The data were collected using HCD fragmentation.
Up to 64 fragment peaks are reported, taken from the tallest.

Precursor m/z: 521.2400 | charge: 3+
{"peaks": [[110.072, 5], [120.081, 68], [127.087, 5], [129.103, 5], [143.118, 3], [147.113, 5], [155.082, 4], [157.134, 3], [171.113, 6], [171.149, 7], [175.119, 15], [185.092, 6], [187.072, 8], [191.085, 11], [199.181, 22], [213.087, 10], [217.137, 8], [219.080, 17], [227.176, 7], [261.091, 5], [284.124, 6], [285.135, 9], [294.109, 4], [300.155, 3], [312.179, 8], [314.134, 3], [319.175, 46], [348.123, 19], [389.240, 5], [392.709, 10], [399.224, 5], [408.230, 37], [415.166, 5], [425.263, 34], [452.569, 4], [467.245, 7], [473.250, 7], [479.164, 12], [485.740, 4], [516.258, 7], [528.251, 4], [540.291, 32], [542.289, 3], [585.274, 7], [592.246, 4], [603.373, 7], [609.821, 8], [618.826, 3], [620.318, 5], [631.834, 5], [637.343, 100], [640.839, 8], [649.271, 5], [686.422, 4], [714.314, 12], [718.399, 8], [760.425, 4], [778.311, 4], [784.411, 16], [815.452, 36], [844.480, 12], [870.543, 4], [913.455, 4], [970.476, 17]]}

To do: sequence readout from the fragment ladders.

The precursor ion (m/z 521.2400, charge 3+) has a neutral mass of 1560.698 Da.

y series, reading in from the C-terminus, initial value water plus a proton (19.018):
y1 175.119: +156.101 = R
y2 312.179: +137.060 = H
y3 425.263: +113.084 = L/I
y4 540.291: +115.028 = D
y5 637.343: +97.052 = P
y6 784.411: +147.068 = F
y7 913.455: +129.044 = E
y8 970.476: +57.021 = G
Interval from the last y ion to the full peptide (MH+): 591.23 = residues left unassigned

b series, N-terminal end first, starting from the mass of a proton (1.007):
b2 219.080: +218.073 = tentatively A + M(+15.99), or M + S, order unknown
b3 348.123: +129.043 = E
b4 479.164: +131.041 = M
b5 592.246: +113.082 = L/I
b6 649.271: +57.025 = G
b7 778.311: +129.040 = E

What the steps support is <218.073>EMLGEFPDLHR; they leave the rest open. L stands for leucine or isoleucine, which have the same mass.

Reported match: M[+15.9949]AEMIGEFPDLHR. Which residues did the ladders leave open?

- M[+15.9949]A: calculated 218.073, observed 218.073
The whole peptide comes to 1560.706 Da, against 1560.698 measured.

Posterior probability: 0.99
Annotation:
imm. H: 110.072
imm. F: 120.081
internal IG-CO: 143.118
b2-CH4SO: 155.082
internal IG: 171.113
y1: 175.119
internal PD-CO: 185.092
internal GE: 187.072
a2: 191.085
internal PD: 213.087
b2: 219.080
internal EM: 261.091
b3-CH4SO: 284.124
internal IGE: 300.155
y2: 312.179
y5^2: 319.175
b3: 348.123
y6^2: 392.709
b4-CH4SO: 415.166
y3: 425.263
b4: 479.164
y8^2: 485.740
b5-CH4SO: 528.251
y4: 540.291
y9^2: 542.289
b6-CH4SO: 585.274
b5: 592.246
y5-NH3: 620.318
y5: 637.343
b6: 649.271
b7-CH4SO: 714.314
b7: 778.311
y6: 784.411
y7: 913.455
y8: 970.476